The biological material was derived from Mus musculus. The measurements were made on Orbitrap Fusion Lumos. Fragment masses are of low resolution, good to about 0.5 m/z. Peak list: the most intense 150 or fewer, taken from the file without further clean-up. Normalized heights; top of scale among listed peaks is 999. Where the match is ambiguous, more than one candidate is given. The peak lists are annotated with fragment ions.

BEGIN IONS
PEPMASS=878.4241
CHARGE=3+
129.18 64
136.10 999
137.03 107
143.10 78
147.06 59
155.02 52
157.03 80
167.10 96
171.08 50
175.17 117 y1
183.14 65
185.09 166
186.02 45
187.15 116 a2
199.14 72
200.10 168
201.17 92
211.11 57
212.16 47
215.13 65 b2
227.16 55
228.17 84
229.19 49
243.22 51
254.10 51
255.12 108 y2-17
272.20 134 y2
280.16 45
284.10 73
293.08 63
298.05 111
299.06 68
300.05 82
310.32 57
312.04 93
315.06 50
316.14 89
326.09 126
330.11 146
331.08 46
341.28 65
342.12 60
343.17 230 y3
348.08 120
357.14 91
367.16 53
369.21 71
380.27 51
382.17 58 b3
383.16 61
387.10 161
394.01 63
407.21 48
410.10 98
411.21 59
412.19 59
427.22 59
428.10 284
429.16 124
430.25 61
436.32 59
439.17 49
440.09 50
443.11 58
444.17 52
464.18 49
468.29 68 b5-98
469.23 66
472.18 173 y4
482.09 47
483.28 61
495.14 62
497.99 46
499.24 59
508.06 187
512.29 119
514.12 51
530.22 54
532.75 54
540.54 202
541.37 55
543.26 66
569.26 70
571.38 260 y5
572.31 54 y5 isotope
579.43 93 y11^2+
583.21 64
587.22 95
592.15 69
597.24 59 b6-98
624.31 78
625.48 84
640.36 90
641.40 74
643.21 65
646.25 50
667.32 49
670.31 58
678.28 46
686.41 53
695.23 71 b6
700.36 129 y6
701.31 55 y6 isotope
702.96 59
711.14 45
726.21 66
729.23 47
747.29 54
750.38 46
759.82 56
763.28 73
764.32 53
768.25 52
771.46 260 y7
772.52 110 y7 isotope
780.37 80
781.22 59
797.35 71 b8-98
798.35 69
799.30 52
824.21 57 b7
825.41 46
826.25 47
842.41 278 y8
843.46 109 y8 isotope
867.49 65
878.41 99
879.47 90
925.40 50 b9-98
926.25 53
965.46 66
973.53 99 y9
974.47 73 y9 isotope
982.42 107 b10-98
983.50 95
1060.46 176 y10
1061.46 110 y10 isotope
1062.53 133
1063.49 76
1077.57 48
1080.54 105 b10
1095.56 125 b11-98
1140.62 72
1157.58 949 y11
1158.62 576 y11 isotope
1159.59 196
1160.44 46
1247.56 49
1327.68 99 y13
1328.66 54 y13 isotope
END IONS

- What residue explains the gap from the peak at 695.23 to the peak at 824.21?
  A gap of 128.98 fits glutamate (E), residue mass 129.04.

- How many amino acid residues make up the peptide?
  The peptide has 25 residues.

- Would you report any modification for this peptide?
  Yes, as follows: phosphorylation on S3.

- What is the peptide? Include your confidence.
  TLS[+79.9663]PSEEAQGLLGLPSMAAEVEAPR
Assignment confidence: very likely
Runners-up: TLSPS[+79.9663]EEAQGLLGLPSMAAEVEAPR [long shot]
The peaks do not settle the modification site.

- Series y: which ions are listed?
  y1, y2, y3, y4, y5, y6, y7, y8, y9, y10, y11 and y13.

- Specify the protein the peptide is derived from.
  3',5'-cyclic-AMP phosphodiesterase 4A (Pde4a, O89084), residues 784 to 808.

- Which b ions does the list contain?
  b2, b3, b6, b7 and b10.

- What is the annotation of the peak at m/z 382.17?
  Assignment for m/z 382.17: b3, i.e. the first 3 residues (TLS), charge 1+.